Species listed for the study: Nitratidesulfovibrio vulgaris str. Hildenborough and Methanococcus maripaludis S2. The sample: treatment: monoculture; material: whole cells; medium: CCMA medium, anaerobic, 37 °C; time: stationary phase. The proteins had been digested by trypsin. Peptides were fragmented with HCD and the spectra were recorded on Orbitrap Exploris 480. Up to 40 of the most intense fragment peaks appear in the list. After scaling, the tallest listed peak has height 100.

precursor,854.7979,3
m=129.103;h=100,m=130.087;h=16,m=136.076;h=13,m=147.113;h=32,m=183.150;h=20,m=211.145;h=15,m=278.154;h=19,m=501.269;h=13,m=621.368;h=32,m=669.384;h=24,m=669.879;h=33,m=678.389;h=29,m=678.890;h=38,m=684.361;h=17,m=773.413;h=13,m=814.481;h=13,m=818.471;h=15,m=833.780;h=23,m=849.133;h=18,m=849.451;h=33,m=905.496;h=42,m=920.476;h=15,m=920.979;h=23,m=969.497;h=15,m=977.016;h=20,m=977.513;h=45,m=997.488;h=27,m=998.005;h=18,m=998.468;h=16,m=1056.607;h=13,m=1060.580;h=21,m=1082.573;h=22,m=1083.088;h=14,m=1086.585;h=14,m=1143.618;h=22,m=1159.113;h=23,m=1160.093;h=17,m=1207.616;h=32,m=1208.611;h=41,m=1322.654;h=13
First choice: IRISKTDLEGKNPLEYALQDMK (probable, 90%)
Modifications: none
Calculated monoisotopic mass: 2561.3523 Da
Error: +7.6 ppm
Matched intensity: 45%
From protein: Small ribosomal subunit protein uS13 (rps13, Q6LXN1)
Protein positions: 10-31
Taxon: Methanococcus maripaludis
Precursor neutral mass: 2561.372 Da
Residues whose order the peaks leave open: I1-D7, L8-E9, G10-K11, P13-D20
Explained peaks:
147.113 → y1
278.154 → y2
1207.616 → y10
814.481 → b7
1056.607 → b9
621.368 → b11 2+
678.389 → b12 2+
129.103 → y1-H2O
130.087 → y1-NH3
669.384 → b12-H2O 2+
669.879 → b12-NH3 2+
136.076 → imm Y
678.890 → b12 2+ 13C
1208.611 → y10 13C